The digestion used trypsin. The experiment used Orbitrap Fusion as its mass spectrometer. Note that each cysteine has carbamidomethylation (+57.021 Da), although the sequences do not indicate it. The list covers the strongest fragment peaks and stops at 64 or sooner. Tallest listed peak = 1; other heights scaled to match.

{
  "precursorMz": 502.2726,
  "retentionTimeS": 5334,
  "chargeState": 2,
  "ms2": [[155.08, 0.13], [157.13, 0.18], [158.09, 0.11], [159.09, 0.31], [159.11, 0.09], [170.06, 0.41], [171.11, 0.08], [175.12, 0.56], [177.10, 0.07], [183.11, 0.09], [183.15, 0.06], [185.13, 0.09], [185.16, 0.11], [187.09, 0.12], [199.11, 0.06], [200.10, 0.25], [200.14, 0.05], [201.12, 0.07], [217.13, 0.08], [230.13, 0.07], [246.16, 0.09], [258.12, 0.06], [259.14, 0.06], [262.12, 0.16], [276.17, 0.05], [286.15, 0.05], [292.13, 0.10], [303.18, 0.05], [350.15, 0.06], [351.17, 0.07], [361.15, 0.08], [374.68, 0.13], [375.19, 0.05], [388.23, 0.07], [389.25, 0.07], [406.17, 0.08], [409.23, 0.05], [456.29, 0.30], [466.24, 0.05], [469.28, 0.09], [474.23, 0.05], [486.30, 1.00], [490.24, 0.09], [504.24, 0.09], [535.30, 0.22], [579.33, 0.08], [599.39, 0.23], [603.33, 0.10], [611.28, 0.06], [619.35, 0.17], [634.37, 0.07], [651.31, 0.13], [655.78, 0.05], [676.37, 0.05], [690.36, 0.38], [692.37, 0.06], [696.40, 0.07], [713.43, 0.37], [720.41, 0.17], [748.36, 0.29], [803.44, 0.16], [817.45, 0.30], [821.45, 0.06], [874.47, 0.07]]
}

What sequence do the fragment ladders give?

With a charge of 2+, the precursor at m/z 502.2726 amounts to 1002.531 Da as a neutral molecule.

Starting from water plus a proton (19.018), the y series reads from the C-terminus:
y1 175.12: +156.10 = R
y ion 456.29: +281.17 = a gap of unknown composition
y ion 619.35: +163.06 = Y
y ion 720.41: +101.06 = T
y ion 817.45: +97.04 = P
From the last y ion up to MH+: 186.09 = W

What the steps support is WPTY<281.17>R; they leave the rest open.

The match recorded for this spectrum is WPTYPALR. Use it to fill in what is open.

The gap of 281.17 is PAL, calculated 281.174.
Its calculated mass is 1002.529 Da, and the precursor gives 1002.531.

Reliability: 99%
Fragment annotation:
* 175.12 = y1+
* 159.09 = imm W
* 817.45 = y7+
* 456.29 = y4+
* 619.35 = y5+
* 720.41 = y6+
* 158.09 = y1-NH3+
* 409.23 = y7++
Apparently also in the isolation window: SGFNLPLTR (2+, m/z 502.78): y2+ 276.17, b3+ 292.13, b4+ 406.17, y4+ 486.30, y5+ 599.39, y6+ 713.43